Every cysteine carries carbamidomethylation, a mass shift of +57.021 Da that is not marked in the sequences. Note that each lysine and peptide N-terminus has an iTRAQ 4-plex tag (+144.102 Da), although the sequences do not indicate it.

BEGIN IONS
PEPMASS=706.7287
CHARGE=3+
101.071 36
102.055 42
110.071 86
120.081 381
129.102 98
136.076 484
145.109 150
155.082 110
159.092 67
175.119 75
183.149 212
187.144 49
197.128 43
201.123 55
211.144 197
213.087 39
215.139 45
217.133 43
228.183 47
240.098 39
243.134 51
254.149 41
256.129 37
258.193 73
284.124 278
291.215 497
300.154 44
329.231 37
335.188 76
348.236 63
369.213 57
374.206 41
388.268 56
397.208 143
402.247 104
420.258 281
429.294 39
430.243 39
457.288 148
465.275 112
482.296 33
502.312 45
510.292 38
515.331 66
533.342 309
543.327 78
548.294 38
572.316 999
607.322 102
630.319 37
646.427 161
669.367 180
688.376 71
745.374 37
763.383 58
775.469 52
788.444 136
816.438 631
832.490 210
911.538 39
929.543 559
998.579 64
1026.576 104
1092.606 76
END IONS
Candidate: LAQDPFPLYPGELLEK (confident)
Chemical formula: C95[13C]6H156N20[15N]2O27 | Calculated mass: 2117.1652 Da | Matched intensity: 83% | Bonds covered: 14 of 15 | Order not shown by the fragments: P7-L8
Peaks accounted for: 101.071 -> Imm-Q; 102.055 -> Imm-E; 120.081 -> Imm-F; 136.076 -> Imm-Y; 145.109 -> cleaved tag; 155.082 -> internal-PG; 183.149 -> internal-PL-CO; 211.144 -> internal-PL; 213.087 -> internal-DP; 215.139 -> internal-EL-CO; 243.134 -> internal-EL; 258.193 -> b(1); 284.124 -> internal-PGE; 291.215 -> y(1); 300.154 -> internal-GEL; 329.231 -> b(2); 374.206 -> internal-PLY; 397.208 -> internal-PGEL; 402.247 -> y(2)-H2O; 420.258 -> y(2); 429.294 -> a(3); 457.288 -> b(3); 465.275 -> y(7)++; 510.292 -> internal-PGELL; 515.331 -> y(3)-H2O; 533.342 -> y(3); 572.316 -> b(4); 646.427 -> y(4); 669.367 -> b(5); 775.469 -> y(5); 788.444 -> a(6); 816.438 -> b(6); 832.490 -> y(6); 911.538 -> y(7)-H2O; 929.543 -> y(7); 998.579 -> a(8); 1026.576 -> b(8); 1092.606 -> y(8)

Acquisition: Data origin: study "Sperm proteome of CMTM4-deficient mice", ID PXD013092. Species of origin: Mus musculus. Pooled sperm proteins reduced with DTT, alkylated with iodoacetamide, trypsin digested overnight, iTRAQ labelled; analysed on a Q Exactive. Digestion: trypsin. Which instrument? Q Exactive.